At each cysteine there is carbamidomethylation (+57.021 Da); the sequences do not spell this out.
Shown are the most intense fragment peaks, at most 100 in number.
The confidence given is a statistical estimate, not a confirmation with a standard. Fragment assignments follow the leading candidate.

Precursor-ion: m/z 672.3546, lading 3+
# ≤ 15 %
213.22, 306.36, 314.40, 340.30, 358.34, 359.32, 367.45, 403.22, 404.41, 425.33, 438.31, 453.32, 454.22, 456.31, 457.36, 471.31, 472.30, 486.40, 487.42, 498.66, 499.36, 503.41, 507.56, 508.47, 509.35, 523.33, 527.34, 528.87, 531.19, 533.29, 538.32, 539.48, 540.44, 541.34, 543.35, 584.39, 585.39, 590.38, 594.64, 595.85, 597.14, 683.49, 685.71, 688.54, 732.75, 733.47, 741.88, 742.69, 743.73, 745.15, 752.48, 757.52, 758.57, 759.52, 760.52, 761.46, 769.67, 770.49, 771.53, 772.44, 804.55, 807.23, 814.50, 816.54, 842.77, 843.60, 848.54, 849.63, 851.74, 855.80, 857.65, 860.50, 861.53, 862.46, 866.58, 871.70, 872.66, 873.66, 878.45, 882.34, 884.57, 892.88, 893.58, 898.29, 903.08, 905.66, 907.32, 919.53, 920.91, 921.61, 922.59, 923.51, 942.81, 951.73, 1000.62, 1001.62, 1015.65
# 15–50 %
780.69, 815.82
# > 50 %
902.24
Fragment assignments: 533.29 (y4+), 733.47 (y6+ +SI), 528.87 (y9++ +HDA), 688.54 (y12++ +FDG), 745.15 (y13++ +L), 780.69 (y14++ +A), 815.82 (y15++ +A), 851.74 (y16++ +A), 902.24 (y17++ +T), 951.73 (y18++ +V), 527.34 (b6+), 920.91 (b18++), 759.52 (a8+)
Putative peptide: IVTAAALFDGHDASINIMR
Confidence: good
Competing matches: n/a
Modifications: none
Molecular formula: C88H143N25O27S
Monoisotopic mass: 2014.0306 Da
Precursor mass error: +5.6 ppm
Matched intensity: 50%
Protein match: Fused isobutyryl-CoA mutase (icmF, A0A162G9V9)
Location: 11-29
Protein's organism: Bdellovibrio bacteriovorus
Observed mass: 2014.042 Da

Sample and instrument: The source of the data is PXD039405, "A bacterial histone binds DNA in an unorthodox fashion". Sample conditions: organism: Bdellovibrio bacteriovorus; material: cells; extract: sucrose gradient top fraction (soluble cytosolic proteins); method: LTQ Orbitrap Velos, CID, 120 min stepped gradient. Protease: trypsin. Fragmentation | CID. Fragment masses are of low resolution, good to about 0.5 m/z.